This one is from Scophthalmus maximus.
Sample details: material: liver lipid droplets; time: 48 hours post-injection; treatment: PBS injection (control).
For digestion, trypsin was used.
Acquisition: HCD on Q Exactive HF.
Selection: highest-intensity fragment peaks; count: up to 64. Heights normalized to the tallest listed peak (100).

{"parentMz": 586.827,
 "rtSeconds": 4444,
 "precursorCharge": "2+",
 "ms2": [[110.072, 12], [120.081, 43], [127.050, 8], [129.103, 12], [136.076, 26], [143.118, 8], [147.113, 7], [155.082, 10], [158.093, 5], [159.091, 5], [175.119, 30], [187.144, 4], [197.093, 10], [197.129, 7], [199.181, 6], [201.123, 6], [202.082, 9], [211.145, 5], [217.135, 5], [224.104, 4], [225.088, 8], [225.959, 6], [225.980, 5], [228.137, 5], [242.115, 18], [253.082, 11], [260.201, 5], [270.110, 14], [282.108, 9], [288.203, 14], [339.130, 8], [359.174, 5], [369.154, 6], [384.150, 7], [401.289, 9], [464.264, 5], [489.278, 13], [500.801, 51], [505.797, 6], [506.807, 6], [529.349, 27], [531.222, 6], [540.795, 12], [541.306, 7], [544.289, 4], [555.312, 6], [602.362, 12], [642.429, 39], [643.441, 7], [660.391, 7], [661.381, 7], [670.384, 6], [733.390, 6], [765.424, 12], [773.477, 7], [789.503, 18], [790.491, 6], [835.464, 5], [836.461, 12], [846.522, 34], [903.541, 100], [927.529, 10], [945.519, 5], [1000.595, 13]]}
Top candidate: (+57.02)-DPGGFLQLLR
Confidence in the match: 70%
Other candidates: D(+57.02)PGGFLQLLR (confidence 15%)
The peaks do not settle the modification site.
From protein: Prohibitin (phb2a, A0A2U9BI12)
Residues: 5-14
Protein's organism: Scophthalmus maximus
Precursor neutral mass: 1171.639 Da
Annotated peaks for the leading candidate: 903.541 [y8] | 500.801 [y9^2] | 120.081 [immonium F] | 642.429 [y5] | 846.522 [y7] | 175.119 [y1] | 529.349 [y4] | 242.115 [a2] | 789.503 [y6] | 270.110 [b2] | 288.203 [y2] | 1000.595 [y9] | 155.082 [int. PG] | 401.289 [y3] | 384.150 [b4] | 531.222 [b5] | 158.093 [y1-17] | 359.174 [int. PGGF]